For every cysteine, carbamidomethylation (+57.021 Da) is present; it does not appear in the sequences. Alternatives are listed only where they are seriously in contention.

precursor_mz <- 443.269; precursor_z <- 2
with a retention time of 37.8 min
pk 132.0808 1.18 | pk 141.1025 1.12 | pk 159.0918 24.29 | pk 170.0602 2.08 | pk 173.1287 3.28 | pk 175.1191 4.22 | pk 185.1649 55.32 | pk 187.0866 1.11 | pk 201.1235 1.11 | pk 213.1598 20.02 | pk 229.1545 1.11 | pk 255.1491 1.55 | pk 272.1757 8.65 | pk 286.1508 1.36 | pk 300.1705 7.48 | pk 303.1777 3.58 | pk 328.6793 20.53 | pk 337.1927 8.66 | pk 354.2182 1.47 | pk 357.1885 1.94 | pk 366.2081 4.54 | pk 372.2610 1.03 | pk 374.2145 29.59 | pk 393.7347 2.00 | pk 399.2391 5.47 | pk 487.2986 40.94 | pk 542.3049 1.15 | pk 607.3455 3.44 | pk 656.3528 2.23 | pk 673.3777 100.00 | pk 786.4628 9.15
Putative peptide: VLWLAQR
P(correct): 99%
Modifications: none
Intensity explained: 93%
Neutral mass: 884.523 Da
Order taken from the database: none
Interpreted peaks: 175.1191 = y(1) | 303.1777 = y(2) | 374.2145 = y(3) | 487.2986 = y(4) | 673.3777 = y(5) | 337.1927 = y(5)++ | 786.4628 = y(6) | 393.7347 = y(6)++ | 213.1598 = b(2) | 399.2391 = b(3) | 286.1508 = y(2)-NH3 | 357.1885 = y(3)-NH3 | 656.3528 = y(5)-NH3 | 328.6793 = y(5)-NH3++ | 185.1649 = a(2) | 272.1757 = int(LW-CO) | 300.1705 = int(LW) | 159.0918 = immonium W

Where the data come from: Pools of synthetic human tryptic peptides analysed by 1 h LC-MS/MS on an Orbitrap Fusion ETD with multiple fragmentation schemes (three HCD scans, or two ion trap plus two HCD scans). Experimental condition: run type: standard. Method used for fragmentation: HCD. No biological sample was used; the peptides were synthesised.